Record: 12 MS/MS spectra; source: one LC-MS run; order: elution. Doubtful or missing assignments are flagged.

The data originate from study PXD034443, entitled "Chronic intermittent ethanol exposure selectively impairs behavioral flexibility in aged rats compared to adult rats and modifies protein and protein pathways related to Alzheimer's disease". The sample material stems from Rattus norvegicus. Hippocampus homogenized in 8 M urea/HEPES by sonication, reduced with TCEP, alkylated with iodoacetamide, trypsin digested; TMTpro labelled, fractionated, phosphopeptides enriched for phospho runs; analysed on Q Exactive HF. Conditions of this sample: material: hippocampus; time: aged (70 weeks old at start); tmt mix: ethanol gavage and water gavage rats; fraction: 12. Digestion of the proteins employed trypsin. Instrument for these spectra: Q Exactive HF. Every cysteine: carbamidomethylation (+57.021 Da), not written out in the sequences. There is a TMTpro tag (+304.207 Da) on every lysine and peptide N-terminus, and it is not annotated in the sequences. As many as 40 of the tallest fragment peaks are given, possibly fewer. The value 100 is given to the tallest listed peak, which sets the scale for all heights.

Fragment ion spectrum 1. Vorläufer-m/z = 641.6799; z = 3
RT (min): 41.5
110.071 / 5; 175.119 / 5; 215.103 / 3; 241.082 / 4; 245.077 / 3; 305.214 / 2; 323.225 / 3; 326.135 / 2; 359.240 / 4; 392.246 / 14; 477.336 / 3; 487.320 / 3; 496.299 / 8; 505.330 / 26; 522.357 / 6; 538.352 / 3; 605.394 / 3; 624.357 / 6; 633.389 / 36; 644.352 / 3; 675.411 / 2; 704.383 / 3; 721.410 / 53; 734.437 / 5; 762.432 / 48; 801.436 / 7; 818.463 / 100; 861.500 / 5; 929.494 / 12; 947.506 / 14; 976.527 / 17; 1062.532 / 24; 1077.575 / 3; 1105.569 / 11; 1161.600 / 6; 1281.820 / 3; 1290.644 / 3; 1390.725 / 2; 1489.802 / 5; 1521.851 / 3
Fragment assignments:
ion	m/z
y1	175.119
y3	359.240
y4	496.299
y5	624.357
y6	721.410
y7	818.463
y8	947.506
y9	1062.532
y10	1161.600
y11	1290.644
b1	392.246
b2	505.330
b3	633.389
b4	762.432
b5	861.500
b6	976.527
b7	1105.569
y6-NH3	704.383
y7-NH3	801.436
y8-H2O	929.494
b2-H2O	487.320
a2	477.336
a3	605.394
a4	734.437
a7	1077.575
internal VD	215.103
internal DE	245.077
internal PPQHAL	644.352
Imm-H	110.071
tag ion	305.214
Proposed sequence: SLQEVDEPPQHALR
P(correct): 99%
Elemental formula: C77[13C]7H136N22[15N]2O27 | Cleavage: one end was not made by the enzyme

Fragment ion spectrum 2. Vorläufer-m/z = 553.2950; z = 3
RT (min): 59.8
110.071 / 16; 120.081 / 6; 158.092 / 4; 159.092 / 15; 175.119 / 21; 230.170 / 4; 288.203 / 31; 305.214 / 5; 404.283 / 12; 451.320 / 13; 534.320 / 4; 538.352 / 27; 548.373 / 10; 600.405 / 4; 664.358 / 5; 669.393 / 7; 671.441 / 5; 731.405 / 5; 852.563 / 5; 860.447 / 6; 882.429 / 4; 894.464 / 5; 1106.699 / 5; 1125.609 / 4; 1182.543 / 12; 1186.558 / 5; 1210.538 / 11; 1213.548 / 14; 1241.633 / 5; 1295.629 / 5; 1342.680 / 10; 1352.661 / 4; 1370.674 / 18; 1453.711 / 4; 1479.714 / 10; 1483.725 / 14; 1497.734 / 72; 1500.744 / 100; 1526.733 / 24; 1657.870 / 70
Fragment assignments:
ion	m/z
y1	175.119
y2	288.203
y6	731.405
y7	882.429
b2	534.320
b8	1241.633
b9	1370.674
y1-NH3	158.092
b9-H2O	1352.661
a9	1342.680
p	1657.870
tag ion	305.214
Proposed sequence: TQLEENISELR + a sodium ion in place of a proton (+21.982 Da) (site open)
P(correct): 90%

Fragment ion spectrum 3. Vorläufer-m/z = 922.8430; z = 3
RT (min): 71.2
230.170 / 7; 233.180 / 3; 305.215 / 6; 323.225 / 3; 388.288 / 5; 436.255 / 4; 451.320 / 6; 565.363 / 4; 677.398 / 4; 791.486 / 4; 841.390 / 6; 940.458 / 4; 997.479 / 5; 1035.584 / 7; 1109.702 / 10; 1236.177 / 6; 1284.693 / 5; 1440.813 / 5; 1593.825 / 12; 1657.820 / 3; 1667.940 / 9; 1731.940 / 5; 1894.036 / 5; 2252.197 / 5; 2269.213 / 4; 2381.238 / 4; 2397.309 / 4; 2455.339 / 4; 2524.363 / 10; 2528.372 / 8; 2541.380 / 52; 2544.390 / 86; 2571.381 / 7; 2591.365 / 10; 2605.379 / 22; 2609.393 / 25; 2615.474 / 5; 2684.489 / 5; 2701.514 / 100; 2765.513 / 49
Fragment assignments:
ion	m/z
y1	451.320
y2	565.363
y6	1035.584
y11	1657.820
b1	436.255
b3	677.398
b4	1109.702
b9	1731.940
y11-CH4SO	1593.825
b7-CH4SO	1440.813
b9-CH4SO	1667.940
b11-CH4SO	1894.036
b14-CH4SO	2252.197
tag ion	305.215
Proposed sequence: MQLKPM(+15.99)EINPEMLNK and a sodium ion in place of a proton (+21.982 Da), position not fixed by the fragments
P(correct): 40%

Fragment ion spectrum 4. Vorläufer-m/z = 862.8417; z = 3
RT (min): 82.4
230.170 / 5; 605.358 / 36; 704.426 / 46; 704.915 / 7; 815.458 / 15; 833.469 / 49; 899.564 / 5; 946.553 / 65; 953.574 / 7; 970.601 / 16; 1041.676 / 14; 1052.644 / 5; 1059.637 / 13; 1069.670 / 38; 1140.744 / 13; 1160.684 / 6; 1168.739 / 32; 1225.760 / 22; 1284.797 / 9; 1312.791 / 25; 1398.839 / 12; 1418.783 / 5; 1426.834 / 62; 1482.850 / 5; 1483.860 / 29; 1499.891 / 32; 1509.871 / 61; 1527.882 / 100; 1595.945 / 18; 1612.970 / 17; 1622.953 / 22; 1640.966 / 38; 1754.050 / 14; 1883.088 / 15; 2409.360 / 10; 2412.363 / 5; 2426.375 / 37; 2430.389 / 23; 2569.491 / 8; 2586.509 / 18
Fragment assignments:
ion	m/z
y3	605.358
y4	704.426
y5	833.469
y6	946.553
y7	1059.637
y8	1160.684
y11	1418.783
b5	899.564
b6	970.601
b7	1069.670
b8	1168.739
b9	1225.760
b10	1312.791
b11	1426.834
b12	1527.882
b13	1640.966
b14	1754.050
b15	1883.088
y5-H2O	815.458
b6-NH3	953.574
b7-NH3	1052.644
b11-H2O++	704.915
b12-H2O	1509.871
b13-H2O	1622.953
a7	1041.676
a8	1140.744
a10	1284.797
a11	1398.839
a12	1499.891
a13	1612.970
p	2586.509
Proposed sequence: DRLPLAVVGSNTIIEVN(-17.03)GK
P(correct): 75%

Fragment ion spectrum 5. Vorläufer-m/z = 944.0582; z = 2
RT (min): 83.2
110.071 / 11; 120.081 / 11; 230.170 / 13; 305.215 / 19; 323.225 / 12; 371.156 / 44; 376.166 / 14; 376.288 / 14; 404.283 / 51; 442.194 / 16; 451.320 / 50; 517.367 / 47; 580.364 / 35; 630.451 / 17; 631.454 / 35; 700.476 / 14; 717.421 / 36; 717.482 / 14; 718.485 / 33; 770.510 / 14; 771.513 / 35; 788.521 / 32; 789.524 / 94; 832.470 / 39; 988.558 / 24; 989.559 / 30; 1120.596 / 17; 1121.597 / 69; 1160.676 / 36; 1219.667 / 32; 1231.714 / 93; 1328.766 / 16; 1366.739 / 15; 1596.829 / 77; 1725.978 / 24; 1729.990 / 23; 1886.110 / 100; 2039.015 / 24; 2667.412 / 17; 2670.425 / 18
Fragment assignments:
ion	m/z
y1	451.320
tag ion	305.215
Proposed sequence: PSSVYGLDLSIK
P(correct): 55%

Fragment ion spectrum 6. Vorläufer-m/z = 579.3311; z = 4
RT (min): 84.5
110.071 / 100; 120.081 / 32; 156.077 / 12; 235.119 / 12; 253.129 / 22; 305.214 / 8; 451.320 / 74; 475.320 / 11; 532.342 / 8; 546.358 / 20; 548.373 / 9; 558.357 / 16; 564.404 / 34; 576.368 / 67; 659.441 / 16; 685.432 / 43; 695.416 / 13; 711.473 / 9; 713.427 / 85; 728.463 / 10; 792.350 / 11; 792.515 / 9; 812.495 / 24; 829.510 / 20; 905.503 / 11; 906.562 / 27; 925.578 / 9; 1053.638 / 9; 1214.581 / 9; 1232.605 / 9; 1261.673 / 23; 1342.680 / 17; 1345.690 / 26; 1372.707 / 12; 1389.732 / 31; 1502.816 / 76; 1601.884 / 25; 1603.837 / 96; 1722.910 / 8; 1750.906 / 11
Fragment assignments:
ion	m/z
y1	451.320
y2	564.404
y3	711.473
y9	1261.673
y10	1389.732
y11	1502.816
y12	1601.884
b2	475.320
b3	576.368
b4	713.427
b5	812.495
b6	925.578
b7	1053.638
b13	1603.837
b14	1750.906
y10-NH3	1372.707
b3-H2O	558.357
b4-H2O	695.416
a3	548.373
a4	685.432
a14	1722.910
Imm-H	110.071
Imm-F	120.081
tag ion	305.214
Proposed sequence: LGTHVLQALGDGDFIK with a sodium ion in place of a proton (+21.982 Da); the site is not settled
P(correct): 90%

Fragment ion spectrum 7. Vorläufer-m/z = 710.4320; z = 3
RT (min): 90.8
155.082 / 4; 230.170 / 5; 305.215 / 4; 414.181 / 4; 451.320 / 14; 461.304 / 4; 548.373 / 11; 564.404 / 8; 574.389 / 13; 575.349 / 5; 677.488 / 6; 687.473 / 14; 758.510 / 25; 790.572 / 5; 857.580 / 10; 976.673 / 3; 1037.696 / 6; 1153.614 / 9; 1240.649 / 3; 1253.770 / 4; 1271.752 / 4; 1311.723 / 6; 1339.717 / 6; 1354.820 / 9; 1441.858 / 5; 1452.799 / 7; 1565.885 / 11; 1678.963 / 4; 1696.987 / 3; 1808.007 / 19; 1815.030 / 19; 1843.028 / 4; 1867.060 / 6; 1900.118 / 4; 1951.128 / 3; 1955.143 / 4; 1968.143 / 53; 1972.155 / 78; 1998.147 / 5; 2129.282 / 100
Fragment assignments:
ion	m/z
y1	451.320
y2	564.404
y3	677.488
y4	790.572
y6	976.673
y9	1271.752
y11	1441.858
b4	575.349
b10	1153.614
b11	1240.649
b12	1339.717
b13	1452.799
b14	1565.885
b15	1678.963
a12	1311.723
p	2129.282
tag ion	305.215
Proposed sequence: GAAALGIGTDSVILIK with a sodium ion in place of a proton (+21.982 Da) (unlocalised)
P(correct): 90%

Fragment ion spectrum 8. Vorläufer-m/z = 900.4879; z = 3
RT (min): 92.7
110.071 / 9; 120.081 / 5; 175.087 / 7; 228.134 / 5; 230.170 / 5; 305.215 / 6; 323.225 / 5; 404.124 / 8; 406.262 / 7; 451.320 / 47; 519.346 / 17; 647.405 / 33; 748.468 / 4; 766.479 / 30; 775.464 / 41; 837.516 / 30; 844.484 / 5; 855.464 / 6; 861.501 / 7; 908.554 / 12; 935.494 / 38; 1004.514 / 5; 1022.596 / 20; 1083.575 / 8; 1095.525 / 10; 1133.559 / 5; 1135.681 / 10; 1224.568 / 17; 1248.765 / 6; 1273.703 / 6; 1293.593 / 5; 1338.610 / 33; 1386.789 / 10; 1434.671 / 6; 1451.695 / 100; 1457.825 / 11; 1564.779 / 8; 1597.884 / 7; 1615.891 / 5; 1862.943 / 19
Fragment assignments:
ion	m/z
y1	451.320
y3	766.479
y4	837.516
y5	908.554
y6	1022.596
y7	1135.681
y8	1248.765
b1	406.262
b2	519.346
b3	647.405
b4	775.464
b5	935.494
b6	1095.525
b7	1224.568
b8	1338.610
b9	1451.695
b10	1564.779
b13	1862.943
y3-H2O	748.468
b9-NH3	1434.671
internal NI	228.134
internal CEN	404.124
tag ion	305.215
Proposed sequence: TIQQCCENILLNAAW(+15.99)LK
P(correct): 75%

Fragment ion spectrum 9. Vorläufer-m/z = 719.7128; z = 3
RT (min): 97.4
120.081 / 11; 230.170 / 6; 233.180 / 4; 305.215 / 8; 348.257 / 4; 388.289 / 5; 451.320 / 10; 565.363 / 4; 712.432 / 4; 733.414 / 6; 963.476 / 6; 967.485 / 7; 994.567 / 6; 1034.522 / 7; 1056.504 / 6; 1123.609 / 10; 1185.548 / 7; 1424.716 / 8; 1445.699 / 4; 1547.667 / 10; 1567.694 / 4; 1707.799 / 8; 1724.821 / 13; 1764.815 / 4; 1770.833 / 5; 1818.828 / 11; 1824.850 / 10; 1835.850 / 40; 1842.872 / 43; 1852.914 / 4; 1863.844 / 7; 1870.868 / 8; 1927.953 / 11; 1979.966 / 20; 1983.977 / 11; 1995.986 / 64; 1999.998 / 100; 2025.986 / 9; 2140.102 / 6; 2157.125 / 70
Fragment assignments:
ion	m/z
y1	451.320
y2	565.363
y3	712.432
y6	1123.609
y8	1424.716
b4	733.414
b6	1034.522
b7	1185.548
b9	1445.699
p	2157.125
Imm-F	120.081
tag ion	305.215
Proposed sequence: NNSIWDELFFNK with a sodium ion in place of a proton (+21.982 Da); the site is not settled
P(correct): 40%

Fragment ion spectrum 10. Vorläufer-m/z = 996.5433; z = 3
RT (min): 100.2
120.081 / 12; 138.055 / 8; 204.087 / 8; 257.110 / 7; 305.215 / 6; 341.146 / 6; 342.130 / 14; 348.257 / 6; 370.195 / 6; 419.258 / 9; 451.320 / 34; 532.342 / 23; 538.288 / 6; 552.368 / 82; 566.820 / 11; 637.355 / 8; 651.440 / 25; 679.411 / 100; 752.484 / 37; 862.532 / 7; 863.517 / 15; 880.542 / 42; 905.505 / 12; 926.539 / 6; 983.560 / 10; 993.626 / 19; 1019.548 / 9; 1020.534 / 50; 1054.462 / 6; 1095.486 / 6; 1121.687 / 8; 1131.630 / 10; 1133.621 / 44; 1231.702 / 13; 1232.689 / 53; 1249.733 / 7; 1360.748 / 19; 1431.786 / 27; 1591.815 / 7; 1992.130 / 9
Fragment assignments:
ion	m/z
y1	451.320
y2	552.368
y3	651.440
y4	752.484
y5	880.542
y6	993.626
y7	1121.687
b1	419.258
b2	532.342
b3	679.411
b5	905.505
b6	1020.534
b7	1133.621
b8	1232.689
b9	1360.748
b10	1431.786
b11	1591.815
y5-H2O	862.532
y5-NH3	863.517
internal PEN(+0.98)	342.130
Imm-F	120.081
tag ion	305.215
Proposed sequence: NLFPEN(+0.98)LVQACFQQIQTVTK
P(correct): 99%
Elemental formula: C122[13C]14H217N29[15N]4O39S

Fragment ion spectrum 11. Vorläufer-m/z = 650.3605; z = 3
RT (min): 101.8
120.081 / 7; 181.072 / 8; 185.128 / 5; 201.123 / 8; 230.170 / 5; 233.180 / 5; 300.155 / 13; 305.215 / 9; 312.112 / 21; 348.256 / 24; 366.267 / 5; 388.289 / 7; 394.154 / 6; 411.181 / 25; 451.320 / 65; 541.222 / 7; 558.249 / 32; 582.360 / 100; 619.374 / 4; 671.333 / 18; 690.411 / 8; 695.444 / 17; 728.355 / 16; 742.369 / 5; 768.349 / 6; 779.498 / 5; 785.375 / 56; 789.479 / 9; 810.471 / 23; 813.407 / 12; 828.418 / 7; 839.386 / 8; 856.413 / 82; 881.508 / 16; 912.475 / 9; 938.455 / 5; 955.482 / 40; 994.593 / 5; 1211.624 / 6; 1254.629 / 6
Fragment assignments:
ion	m/z
y1	451.320
y2	582.360
y3	695.444
y5	881.508
y6	994.593
b6	955.482
b9	1254.629
internal LDA	300.155
tag ion	305.215
Proposed sequence: T(+79.97)AVLDAIDALMK
P(correct): 35%

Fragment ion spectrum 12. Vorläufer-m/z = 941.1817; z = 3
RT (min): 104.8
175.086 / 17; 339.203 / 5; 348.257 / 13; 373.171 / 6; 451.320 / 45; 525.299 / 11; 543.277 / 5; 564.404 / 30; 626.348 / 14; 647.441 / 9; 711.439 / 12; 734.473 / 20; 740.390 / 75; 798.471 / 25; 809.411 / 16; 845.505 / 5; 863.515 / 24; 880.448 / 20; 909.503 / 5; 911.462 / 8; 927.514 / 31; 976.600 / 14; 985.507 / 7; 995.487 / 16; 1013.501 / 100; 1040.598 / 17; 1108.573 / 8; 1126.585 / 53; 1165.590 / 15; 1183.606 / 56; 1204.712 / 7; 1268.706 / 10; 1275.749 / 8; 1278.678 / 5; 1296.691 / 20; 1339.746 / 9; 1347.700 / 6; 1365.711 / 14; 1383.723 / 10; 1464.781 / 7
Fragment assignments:
ion	m/z
y1	451.320
y2	564.404
y3	711.439
y4	798.471
y5	927.514
y6	1040.598
y8	1268.706
y9	1339.746
b2	525.299
b3	626.348
b4	740.390
b6	1013.501
b7	1126.585
b8	1183.606
b9	1296.691
b10	1383.723
y3-CH4SO	647.441
y4-CH4SO	734.473
y5-CH4SO	863.515
y5-H2O	909.503
y6-CH4SO	976.600
y8-CH4SO	1204.712
y9-CH4SO	1275.749
b6-H2O	995.487
b7-H2O	1108.573
b8-H2O	1165.590
b9-H2O	1278.678
b10-H2O	1365.711
b11-H2O	1464.781
a6	985.507
internal SVAD	373.171
Proposed sequence: GYTNW(+15.99)AIGLSVADLIESM(+15.99)LK
P(correct): 75%